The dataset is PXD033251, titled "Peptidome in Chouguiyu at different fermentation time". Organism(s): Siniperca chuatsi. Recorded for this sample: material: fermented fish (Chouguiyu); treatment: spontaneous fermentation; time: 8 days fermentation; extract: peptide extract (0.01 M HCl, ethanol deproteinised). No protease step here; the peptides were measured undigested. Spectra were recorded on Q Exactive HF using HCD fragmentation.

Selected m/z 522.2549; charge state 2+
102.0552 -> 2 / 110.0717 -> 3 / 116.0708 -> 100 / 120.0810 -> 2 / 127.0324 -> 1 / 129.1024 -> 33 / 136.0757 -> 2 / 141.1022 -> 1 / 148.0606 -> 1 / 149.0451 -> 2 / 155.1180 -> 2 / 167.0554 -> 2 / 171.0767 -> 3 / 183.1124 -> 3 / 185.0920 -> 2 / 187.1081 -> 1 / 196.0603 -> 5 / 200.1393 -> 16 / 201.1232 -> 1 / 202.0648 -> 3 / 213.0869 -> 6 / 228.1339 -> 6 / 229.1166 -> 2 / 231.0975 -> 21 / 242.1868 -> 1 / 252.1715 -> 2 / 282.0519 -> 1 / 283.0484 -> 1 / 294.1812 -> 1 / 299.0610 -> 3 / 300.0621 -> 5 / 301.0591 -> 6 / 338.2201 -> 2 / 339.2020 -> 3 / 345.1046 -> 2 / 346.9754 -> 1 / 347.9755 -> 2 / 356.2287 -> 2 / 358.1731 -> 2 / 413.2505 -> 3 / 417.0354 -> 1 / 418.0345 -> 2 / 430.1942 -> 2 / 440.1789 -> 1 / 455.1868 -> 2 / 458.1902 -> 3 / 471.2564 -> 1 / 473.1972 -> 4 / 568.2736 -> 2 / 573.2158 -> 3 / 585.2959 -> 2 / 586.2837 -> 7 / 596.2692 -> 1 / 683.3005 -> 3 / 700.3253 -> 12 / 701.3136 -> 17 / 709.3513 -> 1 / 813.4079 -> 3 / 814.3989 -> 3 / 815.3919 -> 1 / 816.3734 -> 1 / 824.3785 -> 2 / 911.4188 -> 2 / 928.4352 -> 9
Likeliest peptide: NLKGGDDLDP, 98%
Monoisotopic mass: 1042.4931 Da | Matched intensity: 58% | Bonds covered: 7 of 9 | Protein: creatine kinase (C7ASM1) | Protein positions: 114-123 | Observed mass: 1042.495 Da | Order not shown by the fragments: N1-L2, G5-D6
Peak labels:
116.0708 → y1
200.1393 → a2
201.1232 → int DL-CO
213.0869 → y2-H2O
228.1339 → b2
229.1166 → int DL
231.0975 → y2
242.1868 → int LK
338.2201 → b3-H2O
339.2020 → b3-NH3
345.1046 → int GGDD
356.2287 → b3
358.1731 → int KGGD
413.2505 → b4
568.2736 → b6-NH3
585.2959 → b6
683.3005 → b7-NH3
700.3253 → b7
813.4079 → b8
816.3734 → y8
928.4352 → b9